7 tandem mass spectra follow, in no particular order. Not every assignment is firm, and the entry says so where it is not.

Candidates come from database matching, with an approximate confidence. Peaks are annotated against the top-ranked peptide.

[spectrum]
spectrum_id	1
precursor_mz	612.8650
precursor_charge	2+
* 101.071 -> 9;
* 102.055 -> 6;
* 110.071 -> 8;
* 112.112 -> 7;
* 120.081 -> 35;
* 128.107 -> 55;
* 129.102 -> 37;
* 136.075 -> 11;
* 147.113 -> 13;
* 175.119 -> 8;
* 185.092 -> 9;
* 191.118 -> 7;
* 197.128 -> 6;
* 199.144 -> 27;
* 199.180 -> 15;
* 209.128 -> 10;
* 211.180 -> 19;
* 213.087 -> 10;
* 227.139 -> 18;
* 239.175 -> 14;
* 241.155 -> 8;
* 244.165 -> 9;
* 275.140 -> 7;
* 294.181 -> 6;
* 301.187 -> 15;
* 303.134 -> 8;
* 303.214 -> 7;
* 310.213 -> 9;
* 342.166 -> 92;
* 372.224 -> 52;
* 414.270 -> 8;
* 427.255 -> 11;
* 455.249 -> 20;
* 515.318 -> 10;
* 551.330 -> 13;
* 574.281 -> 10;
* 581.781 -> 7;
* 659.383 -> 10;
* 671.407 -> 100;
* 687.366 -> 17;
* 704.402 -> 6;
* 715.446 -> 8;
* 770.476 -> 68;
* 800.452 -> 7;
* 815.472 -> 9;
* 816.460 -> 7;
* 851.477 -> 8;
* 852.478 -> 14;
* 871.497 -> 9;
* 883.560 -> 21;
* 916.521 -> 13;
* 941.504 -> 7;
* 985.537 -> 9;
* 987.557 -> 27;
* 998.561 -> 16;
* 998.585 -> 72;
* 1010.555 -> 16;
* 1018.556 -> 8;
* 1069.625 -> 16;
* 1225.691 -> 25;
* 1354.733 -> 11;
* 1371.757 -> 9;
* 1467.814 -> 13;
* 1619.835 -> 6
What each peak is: 147.113: y1 +K | 244.165: y2 +P | 301.187: y3 +G | 414.270: y4 +L | 515.318: y5 +T | 671.407: y7 +GV | 770.476: y8 +V | 883.560: y9 +L | 998.585: y10 +D | 1069.625: y11 +A | 227.139: b2 +(ac)-LA | 342.166: b3 +D | 455.249: b4 +L | 129.102: y1-H2O | 209.128: b2-H2O | 128.107: a1 | 199.144: a2 | 427.255: a4
Potential peptides:
- (ac)-LADLVGVTLGPK (high)
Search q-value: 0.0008

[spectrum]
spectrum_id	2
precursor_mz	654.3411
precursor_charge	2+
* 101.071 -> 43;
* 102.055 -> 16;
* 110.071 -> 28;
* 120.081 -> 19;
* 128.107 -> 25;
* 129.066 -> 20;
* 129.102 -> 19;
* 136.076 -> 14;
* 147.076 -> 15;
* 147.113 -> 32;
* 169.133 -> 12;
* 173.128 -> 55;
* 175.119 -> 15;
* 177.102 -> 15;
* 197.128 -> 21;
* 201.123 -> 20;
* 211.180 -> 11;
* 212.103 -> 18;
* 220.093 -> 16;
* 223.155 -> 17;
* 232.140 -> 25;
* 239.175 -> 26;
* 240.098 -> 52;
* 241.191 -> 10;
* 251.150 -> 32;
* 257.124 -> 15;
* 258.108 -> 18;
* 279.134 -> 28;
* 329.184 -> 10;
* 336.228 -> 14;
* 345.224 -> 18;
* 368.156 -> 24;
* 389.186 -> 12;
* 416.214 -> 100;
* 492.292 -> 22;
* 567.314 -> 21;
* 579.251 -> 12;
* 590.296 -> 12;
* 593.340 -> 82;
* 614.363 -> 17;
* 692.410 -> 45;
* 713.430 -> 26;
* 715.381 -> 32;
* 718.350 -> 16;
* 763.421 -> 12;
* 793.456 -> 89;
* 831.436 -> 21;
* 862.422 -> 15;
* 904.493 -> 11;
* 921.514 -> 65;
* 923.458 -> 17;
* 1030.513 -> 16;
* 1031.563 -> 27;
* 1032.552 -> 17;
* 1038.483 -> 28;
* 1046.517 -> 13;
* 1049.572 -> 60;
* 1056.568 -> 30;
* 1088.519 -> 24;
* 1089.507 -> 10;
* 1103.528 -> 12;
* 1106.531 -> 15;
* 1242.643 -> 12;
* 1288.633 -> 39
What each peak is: 175.119: y1 +R | 232.140: y2 +G | 345.224: y3 +L | 492.292: y4 +F | 593.340: y5 +T | 692.410: y6 +V | 793.456: y7 +T | 921.514: y8 +Q | 1049.572: y9 +Q | 258.108: b2 +EQ | 904.493: y8-NH3 | 1031.563: y9-H2O | 1032.552: y9-NH3 | 240.098: b2-H2O | 368.156: b3-H2O | 102.055: a1 | 329.184: QTV internal | 101.071: Imm-Q | 120.081: Imm-F
Potential peptides:
- EQQQTVTFLGR isolated at M+1 (very high)
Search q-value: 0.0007

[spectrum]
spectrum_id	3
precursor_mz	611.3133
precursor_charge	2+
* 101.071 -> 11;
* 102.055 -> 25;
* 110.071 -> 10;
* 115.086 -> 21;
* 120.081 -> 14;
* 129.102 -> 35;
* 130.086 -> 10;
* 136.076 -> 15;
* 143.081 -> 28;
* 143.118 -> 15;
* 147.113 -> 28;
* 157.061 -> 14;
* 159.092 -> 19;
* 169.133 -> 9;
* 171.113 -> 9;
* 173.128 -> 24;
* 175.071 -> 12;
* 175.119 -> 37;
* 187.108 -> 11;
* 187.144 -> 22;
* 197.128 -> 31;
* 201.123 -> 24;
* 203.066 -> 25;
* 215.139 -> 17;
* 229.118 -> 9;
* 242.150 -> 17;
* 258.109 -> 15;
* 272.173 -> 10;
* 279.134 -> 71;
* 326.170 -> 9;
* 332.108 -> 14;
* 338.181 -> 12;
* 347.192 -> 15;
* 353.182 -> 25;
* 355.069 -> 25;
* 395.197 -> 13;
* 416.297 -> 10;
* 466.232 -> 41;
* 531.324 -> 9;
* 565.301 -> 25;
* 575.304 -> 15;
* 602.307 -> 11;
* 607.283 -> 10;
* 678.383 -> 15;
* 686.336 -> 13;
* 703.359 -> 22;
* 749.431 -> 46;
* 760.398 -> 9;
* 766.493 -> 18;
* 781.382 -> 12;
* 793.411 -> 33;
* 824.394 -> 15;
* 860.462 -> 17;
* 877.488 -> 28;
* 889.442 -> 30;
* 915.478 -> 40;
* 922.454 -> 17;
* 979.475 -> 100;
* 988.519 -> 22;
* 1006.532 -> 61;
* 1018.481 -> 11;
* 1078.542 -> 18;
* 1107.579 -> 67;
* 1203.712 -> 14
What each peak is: 147.113: y1 +K | 395.197: y3 +M(ox)T | 466.232: y4 +A | 565.301: y5 +V | 678.383: y6 +L | 793.411: y7 +D | 922.454: y8 +E | 979.475: y9 +G | 1078.542: y10 +V | 143.081: b2 +AA | 242.150: b3 +V | 129.102: y1-H2O | 130.086: y1-NH3 | 915.478: y9-CH4SO | 115.086: a2 | 102.055: Imm-E
Potential peptides:
- AAVGEDLVAM(ox)TK isolated at M+1 (very high)
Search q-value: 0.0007

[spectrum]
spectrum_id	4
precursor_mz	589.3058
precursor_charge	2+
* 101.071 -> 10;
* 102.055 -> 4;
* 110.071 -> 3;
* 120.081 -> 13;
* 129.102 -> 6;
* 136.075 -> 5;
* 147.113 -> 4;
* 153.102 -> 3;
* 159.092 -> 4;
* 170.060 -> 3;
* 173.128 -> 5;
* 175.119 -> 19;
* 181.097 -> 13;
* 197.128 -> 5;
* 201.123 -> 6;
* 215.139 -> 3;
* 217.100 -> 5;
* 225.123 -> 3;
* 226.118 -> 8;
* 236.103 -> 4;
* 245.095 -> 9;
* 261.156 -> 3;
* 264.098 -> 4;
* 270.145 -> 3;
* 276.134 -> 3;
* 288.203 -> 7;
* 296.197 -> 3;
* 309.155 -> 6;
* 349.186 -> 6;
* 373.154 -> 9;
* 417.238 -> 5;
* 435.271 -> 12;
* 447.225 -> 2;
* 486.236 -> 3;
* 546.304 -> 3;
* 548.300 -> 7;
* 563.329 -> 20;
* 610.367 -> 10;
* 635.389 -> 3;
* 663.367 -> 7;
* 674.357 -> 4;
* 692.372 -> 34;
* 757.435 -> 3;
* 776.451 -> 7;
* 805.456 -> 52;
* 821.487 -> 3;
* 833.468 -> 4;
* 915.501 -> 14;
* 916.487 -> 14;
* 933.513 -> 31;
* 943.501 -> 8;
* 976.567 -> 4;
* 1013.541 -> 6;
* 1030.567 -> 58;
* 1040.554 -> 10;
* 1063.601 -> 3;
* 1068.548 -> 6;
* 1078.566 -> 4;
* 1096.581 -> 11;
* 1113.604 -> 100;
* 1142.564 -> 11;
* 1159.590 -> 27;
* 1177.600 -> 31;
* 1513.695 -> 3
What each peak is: 175.119: y1 +R | 563.329: y4 +LM(ox)K | 692.372: y5 +E | 805.456: y6 +L | 933.513: y7 +Q | 245.095: b2 +(ac)-AM | 373.154: b3 +Q | 486.236: b4 +L | 546.304: y4-NH3 | 674.357: y5-H2O | 915.501: y7-H2O | 916.487: y7-NH3 | 217.100: a2 | 1177.600: precursor | 101.071: Imm-Q | 102.055: Imm-E
Potential peptides:
- (ac)-AMQLELM(ox)KR (moderate)
- (ac)-AMQELLM(ox)KR (very low)

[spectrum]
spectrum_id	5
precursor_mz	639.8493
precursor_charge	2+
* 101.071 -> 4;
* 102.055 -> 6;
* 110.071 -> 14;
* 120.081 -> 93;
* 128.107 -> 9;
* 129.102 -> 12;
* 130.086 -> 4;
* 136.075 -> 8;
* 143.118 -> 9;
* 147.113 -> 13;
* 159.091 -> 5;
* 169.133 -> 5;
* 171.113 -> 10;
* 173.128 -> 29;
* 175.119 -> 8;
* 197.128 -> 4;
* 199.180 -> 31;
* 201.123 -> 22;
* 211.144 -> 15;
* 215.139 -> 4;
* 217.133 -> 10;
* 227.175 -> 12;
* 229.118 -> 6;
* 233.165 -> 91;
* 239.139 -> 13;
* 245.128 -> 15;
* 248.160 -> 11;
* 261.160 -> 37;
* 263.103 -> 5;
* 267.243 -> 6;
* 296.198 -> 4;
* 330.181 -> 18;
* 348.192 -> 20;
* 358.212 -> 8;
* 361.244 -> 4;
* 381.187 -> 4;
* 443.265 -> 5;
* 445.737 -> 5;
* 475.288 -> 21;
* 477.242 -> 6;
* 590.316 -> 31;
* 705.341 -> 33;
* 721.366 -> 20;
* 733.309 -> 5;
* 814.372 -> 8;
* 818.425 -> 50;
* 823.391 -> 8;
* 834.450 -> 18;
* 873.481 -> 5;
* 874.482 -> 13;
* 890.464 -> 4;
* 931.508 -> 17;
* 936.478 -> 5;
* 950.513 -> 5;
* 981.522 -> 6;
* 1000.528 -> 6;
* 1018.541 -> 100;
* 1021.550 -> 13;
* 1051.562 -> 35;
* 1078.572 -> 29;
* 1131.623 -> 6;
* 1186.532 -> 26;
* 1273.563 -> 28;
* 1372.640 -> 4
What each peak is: 147.113: y1 +K | 248.160: y2 +T | 361.244: y3 +I | 475.288: y4 +N | 590.316: y5 +N(deam) | 705.341: y6 +D | 818.425: y7 +L | 931.508: y8 +L | 1018.541: y9 +S | 1131.623: y10 +L | 261.160: b2 +FL | 348.192: b3 +S | 129.102: y1-H2O | 130.086: y1-NH3 | 1000.528: y9-H2O | 330.181: b3-H2O | 443.265: b4-H2O | 233.165: a2 | 173.128: LS-CO internal | 197.128: IT-H2O internal | 199.180: LL-CO internal | 201.123: LS internal | 215.139: IT internal | 227.175: LL internal | 229.118: LD internal | 120.081: Imm-F
Potential peptides:
- FLSLLDN(deam)NITK (high)
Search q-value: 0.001

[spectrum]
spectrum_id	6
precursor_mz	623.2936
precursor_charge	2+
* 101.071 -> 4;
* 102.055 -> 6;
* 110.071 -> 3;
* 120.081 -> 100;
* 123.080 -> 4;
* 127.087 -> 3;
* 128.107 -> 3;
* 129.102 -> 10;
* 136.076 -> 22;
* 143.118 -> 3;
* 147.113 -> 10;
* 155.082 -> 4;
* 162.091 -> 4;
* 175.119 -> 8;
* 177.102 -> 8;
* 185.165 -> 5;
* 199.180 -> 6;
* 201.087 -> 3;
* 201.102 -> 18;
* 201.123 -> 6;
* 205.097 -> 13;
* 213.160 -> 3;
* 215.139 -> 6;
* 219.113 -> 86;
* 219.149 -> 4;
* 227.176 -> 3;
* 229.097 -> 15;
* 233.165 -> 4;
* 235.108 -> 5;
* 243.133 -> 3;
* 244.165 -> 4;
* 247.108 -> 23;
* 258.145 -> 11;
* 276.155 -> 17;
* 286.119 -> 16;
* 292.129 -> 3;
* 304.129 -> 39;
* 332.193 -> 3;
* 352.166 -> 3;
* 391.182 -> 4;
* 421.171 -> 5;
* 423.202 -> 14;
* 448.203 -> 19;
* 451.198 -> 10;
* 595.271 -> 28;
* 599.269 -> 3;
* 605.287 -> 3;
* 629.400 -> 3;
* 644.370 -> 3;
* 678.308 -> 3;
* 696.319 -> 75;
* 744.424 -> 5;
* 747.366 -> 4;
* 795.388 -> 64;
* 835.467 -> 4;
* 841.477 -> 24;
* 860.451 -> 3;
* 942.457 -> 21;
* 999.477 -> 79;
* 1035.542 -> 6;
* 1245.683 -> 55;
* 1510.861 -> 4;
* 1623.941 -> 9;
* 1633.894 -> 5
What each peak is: 147.113: y1 +K | 276.155: y2 +E | 391.182: y3 +D | 448.203: y4 +G | 595.271: y5 +F | 696.319: y6 +T | 795.388: y7 +V | 942.457: y8 +F | 999.477: y9 +G | 247.108: b2 +(ac)-GF | 304.129: b3 +G | 451.198: b4 +F | 129.102: y1-H2O | 258.145: y2-H2O | 678.308: y6-H2O | 229.097: b2-H2O | 286.119: b3-H2O | 219.113: a2 | 423.202: a4 | 177.102: FG-CO internal | 201.123: VT internal | 205.097: FG internal | 352.166: FGF internal | 421.171: TFGD internal | 102.055: Imm-E | 120.081: Imm-F
Potential peptides:
- (ac)-GFGFVTFGDEK (moderate)

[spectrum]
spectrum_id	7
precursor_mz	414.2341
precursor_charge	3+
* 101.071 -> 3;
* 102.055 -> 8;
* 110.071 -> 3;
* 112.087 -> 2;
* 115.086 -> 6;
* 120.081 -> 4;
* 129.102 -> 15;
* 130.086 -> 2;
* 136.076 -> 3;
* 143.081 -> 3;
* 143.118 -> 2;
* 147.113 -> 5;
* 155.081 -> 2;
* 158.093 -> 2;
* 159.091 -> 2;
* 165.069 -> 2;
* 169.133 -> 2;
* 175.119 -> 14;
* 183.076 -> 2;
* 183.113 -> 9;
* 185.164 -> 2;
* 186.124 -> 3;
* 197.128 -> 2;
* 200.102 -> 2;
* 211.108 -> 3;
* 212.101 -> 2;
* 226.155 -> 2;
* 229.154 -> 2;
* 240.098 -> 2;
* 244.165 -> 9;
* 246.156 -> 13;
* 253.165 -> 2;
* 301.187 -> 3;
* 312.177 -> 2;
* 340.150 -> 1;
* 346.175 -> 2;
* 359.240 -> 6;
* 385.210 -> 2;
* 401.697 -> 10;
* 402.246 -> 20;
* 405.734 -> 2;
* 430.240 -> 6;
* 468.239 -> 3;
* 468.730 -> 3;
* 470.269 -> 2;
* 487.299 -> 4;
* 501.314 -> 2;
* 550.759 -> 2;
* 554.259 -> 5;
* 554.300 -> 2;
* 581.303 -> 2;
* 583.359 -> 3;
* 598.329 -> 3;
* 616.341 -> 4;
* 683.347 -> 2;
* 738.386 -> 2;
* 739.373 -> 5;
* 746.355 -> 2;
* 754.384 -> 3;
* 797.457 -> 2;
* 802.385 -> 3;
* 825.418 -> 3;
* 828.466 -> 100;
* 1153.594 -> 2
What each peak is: 175.119: y1 +R | 402.246: y4 +GAV | 501.314: y5 +V | 616.341: y6 +D | 186.124: b2 +GK | 739.373: b8 | 158.093: y1-NH3 | 598.329: y6-H2O | 183.113: b4-NH3²⁺ | 112.087: Imm-R-NH3
Potential peptides:
- GKPVAGNDVGAVR isolated at M+1 (moderate)

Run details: The sample material stems from Nicotiana benthamiana. For digestion, trypsin was used. Charge deconvolution was applied to those fragments whose charge was readable.